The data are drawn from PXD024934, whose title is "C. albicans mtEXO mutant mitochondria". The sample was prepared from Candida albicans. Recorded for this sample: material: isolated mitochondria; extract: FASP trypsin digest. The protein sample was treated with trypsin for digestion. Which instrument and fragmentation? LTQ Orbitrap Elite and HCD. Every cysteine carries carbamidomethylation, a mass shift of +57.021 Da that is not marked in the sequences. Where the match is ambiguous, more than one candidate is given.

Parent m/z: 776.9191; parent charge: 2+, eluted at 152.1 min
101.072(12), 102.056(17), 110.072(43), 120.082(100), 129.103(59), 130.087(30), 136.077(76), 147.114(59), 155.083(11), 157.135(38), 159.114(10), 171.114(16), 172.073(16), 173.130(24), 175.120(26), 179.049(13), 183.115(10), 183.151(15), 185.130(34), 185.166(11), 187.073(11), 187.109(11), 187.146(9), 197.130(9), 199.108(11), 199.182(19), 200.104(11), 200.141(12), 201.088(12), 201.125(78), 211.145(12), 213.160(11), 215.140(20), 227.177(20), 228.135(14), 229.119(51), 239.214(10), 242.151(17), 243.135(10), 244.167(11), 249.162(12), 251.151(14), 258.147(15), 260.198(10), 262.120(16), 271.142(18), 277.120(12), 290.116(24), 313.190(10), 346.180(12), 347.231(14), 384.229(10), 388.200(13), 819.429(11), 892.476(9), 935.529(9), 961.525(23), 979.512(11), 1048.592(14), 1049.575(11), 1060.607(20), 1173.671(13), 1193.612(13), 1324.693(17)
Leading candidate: not identified
Measured neutral mass: 1551.824 Da